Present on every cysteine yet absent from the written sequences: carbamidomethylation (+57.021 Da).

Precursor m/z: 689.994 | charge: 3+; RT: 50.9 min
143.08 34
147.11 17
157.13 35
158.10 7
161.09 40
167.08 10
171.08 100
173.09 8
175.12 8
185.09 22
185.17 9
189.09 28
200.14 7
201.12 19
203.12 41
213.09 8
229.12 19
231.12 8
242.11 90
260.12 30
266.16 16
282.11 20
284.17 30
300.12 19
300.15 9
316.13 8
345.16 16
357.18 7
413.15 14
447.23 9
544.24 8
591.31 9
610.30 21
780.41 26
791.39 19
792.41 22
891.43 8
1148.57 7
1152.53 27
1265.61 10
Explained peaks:
147.11 → y1+
284.17 → y2+
447.23 → y3+
610.30 → y4+
780.41 → y6+
1152.53 → y9+
1265.61 → y10+
189.09 → b2+
260.12 → b3+
266.16 → y2-H2O+
891.43 → y7-NH3+
171.08 → b2-H2O+
242.11 → b3-H2O+
161.09 → a2+
167.08 → PS-H2O internal
173.09 → TA internal
185.09 → PS internal
201.12 → ID-CO internal
213.09 → DP internal
229.12 → ID internal
282.11 → DPS-H2O internal
300.12 → DPS internal
300.15 → AID internal
316.13 → PSM internal
544.24 → PSMID internal
Assignment: STAIDPSMIDEQGIYYHK (prob. 99%)
Modifications: none; Intensity explained: 71%; Backbone bonds with an ion: 9 of 17; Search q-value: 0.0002; From protein: D-xylonate dehydratase YjhG (yjhG, P39358); Protein positions: 453-470

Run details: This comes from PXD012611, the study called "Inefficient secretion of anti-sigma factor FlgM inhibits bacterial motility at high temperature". The sample analysed here came from Escherichia coli. The sample: run type: fraction series; material: cells; pool: peptides of all growth temperatures (37°C and 42°C); extract: high pH reversed-phase peptide fraction. Digest: trypsin. Spectra from Q Exactive.